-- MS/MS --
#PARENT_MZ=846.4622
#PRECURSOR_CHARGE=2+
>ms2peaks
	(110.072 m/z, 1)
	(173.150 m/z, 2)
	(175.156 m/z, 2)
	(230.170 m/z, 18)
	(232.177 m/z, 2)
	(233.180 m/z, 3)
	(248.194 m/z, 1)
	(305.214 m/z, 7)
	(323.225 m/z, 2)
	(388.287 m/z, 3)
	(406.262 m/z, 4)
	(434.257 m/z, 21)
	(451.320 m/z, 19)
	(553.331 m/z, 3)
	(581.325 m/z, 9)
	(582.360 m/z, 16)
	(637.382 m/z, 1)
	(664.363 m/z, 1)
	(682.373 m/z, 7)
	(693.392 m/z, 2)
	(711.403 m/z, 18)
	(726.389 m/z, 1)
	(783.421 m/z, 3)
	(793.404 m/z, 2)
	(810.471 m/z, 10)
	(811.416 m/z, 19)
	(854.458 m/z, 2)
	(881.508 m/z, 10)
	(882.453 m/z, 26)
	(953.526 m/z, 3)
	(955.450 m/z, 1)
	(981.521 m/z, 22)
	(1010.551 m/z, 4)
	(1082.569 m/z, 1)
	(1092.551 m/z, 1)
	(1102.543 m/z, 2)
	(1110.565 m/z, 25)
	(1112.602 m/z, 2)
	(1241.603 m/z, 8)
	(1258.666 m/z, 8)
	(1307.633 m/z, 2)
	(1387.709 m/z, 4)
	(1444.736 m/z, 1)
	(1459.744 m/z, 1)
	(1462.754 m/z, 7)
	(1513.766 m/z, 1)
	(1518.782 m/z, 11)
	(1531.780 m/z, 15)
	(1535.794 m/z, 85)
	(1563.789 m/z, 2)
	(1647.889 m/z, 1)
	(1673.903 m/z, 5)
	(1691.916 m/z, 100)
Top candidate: (tmtpro)-EFTEAVEMK(tmtpro)
Match probability: 99%
Calculated monoisotopic mass: 1690.9097 Da
Precursor mass error: +0.1 ppm
Share of listed intensity explained: 67%
Backbone bonds with an ion: 8 of 8
From protein: Prohibitin (PHB, A0A9F2Q4K0)
Taxon: Python bivittatus
Precursor neutral mass: 1690.910 Da
Fragment annotation: 305.214 [tag ion], 406.262 [a(1)], 434.257 [b(1)], 451.320 [y(1)], 553.331 [a(2)], 581.325 [b(2)], 582.360 [y(2)], 664.363 [b(3)-H2O], 682.373 [b(3)], 693.392 [y(3)-H2O], 711.403 [y(3)], 783.421 [a(4)], 793.404 [b(4)-H2O], 810.471 [y(4)], 811.416 [b(4)], 854.458 [a(5)], 881.508 [y(5)], 882.453 [b(5)], 953.526 [a(6)], 981.521 [b(6)], 1010.551 [y(6)], 1082.569 [a(7)], 1092.551 [b(7)-H2O], 1110.565 [b(7)], 1241.603 [b(8)], 1258.666 [y(8)], 1691.916 [precursor]

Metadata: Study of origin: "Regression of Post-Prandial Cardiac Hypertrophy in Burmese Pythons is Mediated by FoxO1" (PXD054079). The sample under study is from Python bivittatus. The sample: material: heart ventricle tissue; mixed: pooled feeding timepoints (TMT multiplex). The digest was prepared with trypsin. Spectrometer: Q Exactive HF-X. Charge deconvolution was applied to those fragments whose charge was readable.